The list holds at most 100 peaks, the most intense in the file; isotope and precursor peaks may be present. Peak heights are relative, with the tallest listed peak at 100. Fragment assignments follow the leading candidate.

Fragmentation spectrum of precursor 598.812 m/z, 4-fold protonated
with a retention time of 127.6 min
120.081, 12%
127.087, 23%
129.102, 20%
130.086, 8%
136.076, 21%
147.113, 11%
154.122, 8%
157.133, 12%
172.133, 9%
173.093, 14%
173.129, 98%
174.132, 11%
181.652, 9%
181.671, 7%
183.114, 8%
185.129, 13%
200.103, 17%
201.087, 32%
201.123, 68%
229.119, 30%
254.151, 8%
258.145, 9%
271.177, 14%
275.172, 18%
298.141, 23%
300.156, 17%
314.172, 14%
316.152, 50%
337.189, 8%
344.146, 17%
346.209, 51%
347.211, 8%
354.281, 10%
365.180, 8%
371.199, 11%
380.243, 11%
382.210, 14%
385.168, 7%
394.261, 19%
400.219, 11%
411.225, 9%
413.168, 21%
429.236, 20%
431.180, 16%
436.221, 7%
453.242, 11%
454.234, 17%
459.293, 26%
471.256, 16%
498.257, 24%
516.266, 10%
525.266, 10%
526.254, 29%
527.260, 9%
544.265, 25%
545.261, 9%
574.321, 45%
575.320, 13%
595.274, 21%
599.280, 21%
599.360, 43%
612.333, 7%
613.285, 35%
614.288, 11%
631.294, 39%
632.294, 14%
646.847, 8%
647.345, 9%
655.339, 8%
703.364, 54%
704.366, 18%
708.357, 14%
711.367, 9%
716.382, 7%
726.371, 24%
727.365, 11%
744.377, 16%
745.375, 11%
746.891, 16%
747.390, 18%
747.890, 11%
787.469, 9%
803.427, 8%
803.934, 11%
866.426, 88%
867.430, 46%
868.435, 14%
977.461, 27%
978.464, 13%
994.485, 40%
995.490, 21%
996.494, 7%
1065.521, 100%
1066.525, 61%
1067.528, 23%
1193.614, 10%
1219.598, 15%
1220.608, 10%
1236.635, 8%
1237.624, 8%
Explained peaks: none
Proposed peptide: unknown

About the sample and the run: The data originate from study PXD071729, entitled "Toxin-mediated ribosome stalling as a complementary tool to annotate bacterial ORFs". Source species: Mycobacterium tuberculosis H37Rv. Digest: trypsin. Instrument | Orbitrap Eclipse.